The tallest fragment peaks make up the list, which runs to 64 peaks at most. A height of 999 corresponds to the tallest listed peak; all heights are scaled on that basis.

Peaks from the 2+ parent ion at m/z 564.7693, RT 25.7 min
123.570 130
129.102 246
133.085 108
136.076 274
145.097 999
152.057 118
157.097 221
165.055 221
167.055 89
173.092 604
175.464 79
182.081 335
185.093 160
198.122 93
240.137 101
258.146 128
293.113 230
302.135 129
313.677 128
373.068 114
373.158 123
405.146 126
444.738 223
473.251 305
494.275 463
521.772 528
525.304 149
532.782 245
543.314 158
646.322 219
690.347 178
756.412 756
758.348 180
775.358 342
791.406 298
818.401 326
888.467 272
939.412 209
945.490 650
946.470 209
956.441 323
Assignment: TAEKIM[Oxidation]QEY
Match confidence: secure
Modifications: oxidation on M6
Molecular formula: C48H77N11O18S
Monoisotopic mass: 1127.5169 Da
Explained intensity: 37%
Bonds covered: 6 of 8
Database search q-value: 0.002
Protein's organism: Homo sapiens
Precursor neutral mass: 1127.524 Da
Fragment annotation: 182.08 -> y1, 956.44 -> y7, 173.09 -> b2, 302.14 -> b3, 543.31 -> b5, 690.35 -> b6, 818.40 -> b7, 293.11 -> y2-H2O, 939.41 -> y7-NH3, 525.30 -> b5-H2O, 145.10 -> a2, 405.15 -> internal M[Oxidation]QE, 136.08 -> Y immonium

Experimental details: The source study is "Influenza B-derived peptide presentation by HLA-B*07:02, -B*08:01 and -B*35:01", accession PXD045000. In terms of species, the sample is from Homo sapiens. Sample conditions: strain: C1R.B*35:01; material: B-lymphoblastoid cells; genotype: transfected with HLA-B*35:01; treatment: uninfected; extract: HLA class I peptides immunopurified with W6/32 antibody; fraction: pool 4. There was no protease digestion in this experiment. Spectrometer: Q Exactive.